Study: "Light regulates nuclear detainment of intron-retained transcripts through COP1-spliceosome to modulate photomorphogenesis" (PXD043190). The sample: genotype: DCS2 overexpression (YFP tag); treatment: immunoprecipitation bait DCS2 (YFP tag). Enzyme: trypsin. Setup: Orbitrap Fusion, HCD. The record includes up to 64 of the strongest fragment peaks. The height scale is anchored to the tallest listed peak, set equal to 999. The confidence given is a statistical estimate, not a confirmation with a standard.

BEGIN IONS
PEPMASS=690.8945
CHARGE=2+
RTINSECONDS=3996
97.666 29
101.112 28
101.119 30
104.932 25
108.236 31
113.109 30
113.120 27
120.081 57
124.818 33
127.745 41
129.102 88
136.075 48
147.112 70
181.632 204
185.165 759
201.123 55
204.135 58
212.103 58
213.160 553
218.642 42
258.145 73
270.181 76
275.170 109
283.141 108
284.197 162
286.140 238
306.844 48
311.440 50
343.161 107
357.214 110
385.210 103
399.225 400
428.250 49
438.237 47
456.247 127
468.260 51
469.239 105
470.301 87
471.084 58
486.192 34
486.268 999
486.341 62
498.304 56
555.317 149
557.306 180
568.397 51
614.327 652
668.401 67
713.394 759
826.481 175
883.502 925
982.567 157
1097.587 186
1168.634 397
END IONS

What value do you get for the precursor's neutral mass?
Taking the proton mass 1.00728 off the m/z and then multiplying by 2 gives 1379.774 Da.

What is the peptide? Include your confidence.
{"LVADVGIVGAPNAGK": "99%"}

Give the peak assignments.
ion	m/z
y5	486.268
y10	883.502
a2	185.165
y8	713.394
y7	614.327
b2	213.160
b4	399.225
y13	1168.634
internal-VAD	286.140
y12	1097.587
y6	557.306
y9	826.481
b3	284.197
y11	982.567
b6	555.317
y3	275.170
internal-APN	283.141
internal-ADVG	343.161
y5-NH3	469.239
internal-VADV	385.210
y1-H2O	129.102
internal-VGI	270.181
y3-NH3	258.145
y1	147.112
b7	668.401
y2	204.135
internal-PN	212.103

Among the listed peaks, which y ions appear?
y1, y2, y3, y5, y6, y7, y8, y9, y10, y11, y12 and y13.

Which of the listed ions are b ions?
b2, b3, b4, b6 and b7.

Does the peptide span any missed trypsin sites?
There are none.